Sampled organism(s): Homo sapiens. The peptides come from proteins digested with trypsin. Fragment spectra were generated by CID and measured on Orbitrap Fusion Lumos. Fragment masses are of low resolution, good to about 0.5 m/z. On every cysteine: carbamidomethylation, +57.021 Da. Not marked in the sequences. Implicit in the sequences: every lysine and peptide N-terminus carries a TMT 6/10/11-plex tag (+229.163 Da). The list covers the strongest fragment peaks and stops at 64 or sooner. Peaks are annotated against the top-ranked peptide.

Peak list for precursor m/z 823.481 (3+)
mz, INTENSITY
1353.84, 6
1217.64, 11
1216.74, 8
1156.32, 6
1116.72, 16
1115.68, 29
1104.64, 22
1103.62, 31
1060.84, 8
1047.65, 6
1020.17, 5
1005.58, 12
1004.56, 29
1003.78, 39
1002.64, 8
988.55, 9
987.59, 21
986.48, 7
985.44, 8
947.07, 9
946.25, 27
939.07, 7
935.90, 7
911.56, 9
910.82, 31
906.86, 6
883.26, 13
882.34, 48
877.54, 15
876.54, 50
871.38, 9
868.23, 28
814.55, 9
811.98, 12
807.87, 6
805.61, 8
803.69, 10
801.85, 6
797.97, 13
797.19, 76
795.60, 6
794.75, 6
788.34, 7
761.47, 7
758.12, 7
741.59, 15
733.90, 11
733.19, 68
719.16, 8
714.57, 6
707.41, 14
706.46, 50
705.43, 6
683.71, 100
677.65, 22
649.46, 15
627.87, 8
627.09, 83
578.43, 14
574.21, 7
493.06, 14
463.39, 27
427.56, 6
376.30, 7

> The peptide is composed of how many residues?
A total of 19 residues.

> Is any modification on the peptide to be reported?
Nope.

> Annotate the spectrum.
376.30: y1, 463.39: y2, 578.43: y3, 649.46: y4, 706.46: y5, 876.54: y7, 1103.62: y9, 1216.74: y10, 1353.84: y11, 677.65: y11++, 733.90: y12++, 1002.64: b7, 1115.68: b8, 627.09: b9++, 683.71: b10++, 733.19: b11++, 797.19: b12++, 882.34: b14++, 910.82: b15++, 946.25: b16++, 1003.78: b17++, 987.59: y8-NH3, 939.07: y16-H2O++, 707.41: y5 isotope, 877.54: y7 isotope, 988.55: y8-NH3 isotope, 1104.64: y9 isotope, 1116.72: b8 isotope

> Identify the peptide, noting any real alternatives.
CAILTTLIHLVQGLGADSK, probability 0.99

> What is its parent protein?
Importin-11 (IPO11, Q9UI26), residues 621 to 639.

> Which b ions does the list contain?
b7, b8, b9, b10, b11, b12, b14, b15, b16 and b17.